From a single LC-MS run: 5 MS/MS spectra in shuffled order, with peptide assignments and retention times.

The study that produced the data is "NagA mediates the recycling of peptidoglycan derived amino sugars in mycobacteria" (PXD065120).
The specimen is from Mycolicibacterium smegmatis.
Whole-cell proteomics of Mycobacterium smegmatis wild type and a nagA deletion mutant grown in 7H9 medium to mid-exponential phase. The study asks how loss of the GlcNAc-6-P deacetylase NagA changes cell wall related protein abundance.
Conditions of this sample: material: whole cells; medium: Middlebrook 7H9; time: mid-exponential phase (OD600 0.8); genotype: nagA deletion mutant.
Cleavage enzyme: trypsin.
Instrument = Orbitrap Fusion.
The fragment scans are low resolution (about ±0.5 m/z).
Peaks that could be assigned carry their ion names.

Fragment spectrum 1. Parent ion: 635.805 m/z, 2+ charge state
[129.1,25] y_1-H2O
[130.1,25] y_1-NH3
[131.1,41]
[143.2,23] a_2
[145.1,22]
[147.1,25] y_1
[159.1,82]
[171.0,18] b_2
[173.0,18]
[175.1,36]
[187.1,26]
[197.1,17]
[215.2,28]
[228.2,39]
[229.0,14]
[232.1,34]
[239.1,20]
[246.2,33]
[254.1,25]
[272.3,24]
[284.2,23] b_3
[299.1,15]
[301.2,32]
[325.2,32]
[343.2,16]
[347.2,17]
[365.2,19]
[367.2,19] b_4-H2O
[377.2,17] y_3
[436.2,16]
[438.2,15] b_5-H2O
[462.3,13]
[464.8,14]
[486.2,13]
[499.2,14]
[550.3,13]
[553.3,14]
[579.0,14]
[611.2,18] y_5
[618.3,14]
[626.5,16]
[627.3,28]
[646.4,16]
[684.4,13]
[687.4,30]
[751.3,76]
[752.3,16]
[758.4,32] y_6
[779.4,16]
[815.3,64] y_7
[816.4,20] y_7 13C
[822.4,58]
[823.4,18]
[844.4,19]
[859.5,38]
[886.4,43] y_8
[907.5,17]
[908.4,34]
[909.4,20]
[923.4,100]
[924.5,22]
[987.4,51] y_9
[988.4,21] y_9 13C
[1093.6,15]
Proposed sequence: LGITAGM[Oxidation]SM[Oxidation]TEK
Probability: 0.99
RT (min): 27.6

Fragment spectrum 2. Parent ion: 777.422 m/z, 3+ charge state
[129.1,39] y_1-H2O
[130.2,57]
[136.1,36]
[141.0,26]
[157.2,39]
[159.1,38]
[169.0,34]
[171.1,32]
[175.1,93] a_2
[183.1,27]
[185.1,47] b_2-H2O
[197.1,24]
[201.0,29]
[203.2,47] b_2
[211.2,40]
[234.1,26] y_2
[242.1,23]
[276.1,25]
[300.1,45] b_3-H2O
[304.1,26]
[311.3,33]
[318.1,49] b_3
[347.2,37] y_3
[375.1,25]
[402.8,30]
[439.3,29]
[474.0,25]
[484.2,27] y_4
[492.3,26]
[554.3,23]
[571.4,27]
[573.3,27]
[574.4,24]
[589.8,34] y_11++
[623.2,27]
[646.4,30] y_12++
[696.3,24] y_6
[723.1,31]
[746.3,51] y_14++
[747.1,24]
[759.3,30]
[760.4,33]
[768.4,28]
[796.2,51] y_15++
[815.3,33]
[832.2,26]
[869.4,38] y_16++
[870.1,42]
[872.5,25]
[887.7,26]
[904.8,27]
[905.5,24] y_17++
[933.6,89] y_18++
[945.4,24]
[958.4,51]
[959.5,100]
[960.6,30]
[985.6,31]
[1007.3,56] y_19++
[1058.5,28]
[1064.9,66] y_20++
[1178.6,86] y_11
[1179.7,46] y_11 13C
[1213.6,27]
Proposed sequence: TTDFGAFVSLLPGRDGLVHISK
Probability: 0.99
RT (min): 94.1

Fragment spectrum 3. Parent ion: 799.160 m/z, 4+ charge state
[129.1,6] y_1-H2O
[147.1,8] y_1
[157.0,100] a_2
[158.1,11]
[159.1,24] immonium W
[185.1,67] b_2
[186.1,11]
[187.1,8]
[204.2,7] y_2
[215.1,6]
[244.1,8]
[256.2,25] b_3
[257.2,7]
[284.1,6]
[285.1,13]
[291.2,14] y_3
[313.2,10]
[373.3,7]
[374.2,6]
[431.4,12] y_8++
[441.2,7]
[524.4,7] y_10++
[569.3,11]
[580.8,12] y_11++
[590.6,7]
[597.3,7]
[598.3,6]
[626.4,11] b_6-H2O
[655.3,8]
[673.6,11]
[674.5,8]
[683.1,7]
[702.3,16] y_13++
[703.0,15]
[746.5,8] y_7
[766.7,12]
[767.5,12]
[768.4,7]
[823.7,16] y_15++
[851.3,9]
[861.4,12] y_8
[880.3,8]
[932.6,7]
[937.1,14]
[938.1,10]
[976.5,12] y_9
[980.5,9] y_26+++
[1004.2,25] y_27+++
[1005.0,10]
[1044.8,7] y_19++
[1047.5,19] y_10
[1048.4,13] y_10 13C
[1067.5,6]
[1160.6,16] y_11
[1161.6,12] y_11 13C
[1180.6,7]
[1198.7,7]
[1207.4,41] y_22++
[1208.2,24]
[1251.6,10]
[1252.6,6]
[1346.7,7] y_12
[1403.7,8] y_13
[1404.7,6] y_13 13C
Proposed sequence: ALALQFHPEVDVDLLEGWLADDREGISGK
Probability: 0.99
RT (min): 105.0

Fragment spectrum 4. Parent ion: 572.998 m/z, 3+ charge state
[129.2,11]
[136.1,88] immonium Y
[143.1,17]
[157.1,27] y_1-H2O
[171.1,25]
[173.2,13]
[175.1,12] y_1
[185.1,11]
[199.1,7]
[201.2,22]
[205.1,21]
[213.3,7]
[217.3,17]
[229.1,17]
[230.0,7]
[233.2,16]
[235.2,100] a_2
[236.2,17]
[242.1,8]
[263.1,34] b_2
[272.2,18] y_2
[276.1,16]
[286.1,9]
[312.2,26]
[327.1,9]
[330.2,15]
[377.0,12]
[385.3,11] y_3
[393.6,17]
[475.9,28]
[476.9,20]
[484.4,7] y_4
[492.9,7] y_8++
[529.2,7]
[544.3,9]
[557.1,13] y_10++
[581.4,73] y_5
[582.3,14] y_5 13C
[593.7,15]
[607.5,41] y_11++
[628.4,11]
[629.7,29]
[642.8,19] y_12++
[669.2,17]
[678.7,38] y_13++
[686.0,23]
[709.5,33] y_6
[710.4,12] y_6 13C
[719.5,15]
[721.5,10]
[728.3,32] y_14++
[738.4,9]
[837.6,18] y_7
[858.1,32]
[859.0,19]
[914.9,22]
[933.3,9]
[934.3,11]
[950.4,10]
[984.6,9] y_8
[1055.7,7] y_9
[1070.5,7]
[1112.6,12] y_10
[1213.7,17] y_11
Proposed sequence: YVVAATGAFQKPVIPR
Probability: 0.99
RT (min): 53.7

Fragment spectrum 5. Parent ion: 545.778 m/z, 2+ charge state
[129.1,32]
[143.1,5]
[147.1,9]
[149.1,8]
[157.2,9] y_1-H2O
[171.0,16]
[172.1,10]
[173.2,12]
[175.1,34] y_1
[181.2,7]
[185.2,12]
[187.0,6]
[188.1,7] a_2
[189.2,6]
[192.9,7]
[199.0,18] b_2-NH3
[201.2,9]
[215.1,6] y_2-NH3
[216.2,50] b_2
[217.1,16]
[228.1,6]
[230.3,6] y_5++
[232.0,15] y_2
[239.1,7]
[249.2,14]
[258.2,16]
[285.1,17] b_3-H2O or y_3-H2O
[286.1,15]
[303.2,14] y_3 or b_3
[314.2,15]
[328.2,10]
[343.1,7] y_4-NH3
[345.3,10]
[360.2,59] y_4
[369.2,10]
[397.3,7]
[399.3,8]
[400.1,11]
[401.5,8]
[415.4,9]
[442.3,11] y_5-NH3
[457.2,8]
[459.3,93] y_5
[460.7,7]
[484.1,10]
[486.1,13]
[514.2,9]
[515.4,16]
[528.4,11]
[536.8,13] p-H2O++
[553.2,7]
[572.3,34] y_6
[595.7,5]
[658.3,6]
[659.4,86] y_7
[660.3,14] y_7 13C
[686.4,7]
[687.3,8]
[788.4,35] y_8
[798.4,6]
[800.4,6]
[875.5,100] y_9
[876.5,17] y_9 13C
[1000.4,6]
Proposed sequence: TNSESIVGAGR
Probability: 0.99
RT (min): 25.1